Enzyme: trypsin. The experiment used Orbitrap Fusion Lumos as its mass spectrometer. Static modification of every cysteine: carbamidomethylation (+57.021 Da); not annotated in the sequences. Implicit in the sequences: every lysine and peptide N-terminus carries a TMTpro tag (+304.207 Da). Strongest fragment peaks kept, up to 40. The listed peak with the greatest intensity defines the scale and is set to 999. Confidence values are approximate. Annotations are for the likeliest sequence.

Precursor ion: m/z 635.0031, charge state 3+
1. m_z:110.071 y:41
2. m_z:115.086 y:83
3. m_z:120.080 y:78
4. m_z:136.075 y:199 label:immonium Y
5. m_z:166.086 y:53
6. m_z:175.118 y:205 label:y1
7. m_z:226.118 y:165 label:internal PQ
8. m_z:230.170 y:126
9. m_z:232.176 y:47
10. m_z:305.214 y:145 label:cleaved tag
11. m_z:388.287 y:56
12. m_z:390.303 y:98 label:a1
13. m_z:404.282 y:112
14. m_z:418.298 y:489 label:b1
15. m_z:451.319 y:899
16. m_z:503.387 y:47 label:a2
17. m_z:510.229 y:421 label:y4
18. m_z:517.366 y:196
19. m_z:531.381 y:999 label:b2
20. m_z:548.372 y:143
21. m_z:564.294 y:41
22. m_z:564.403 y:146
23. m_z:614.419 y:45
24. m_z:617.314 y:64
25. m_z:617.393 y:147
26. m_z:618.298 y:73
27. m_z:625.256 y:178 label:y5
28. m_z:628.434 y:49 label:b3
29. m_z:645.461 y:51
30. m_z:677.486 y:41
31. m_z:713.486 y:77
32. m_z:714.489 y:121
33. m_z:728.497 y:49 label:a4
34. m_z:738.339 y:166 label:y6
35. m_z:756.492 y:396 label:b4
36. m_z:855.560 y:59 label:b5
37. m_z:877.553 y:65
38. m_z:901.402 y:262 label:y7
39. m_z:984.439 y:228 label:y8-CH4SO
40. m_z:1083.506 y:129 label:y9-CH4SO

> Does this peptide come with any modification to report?
Yes. To be listed: oxidation on M6.

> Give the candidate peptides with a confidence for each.
LLPQVM(+15.99)YLDGYDR
Posterior probability: 0.99

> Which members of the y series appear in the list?
y1, y4, y5, y6 and y7.

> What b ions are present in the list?
b1, b2, b3, b4 and b5.

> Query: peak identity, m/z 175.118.
The peak at m/z 175.118 is assigned to y1, which represents the last residue (R), charge 1+.

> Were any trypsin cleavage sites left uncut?
Zero missed sites.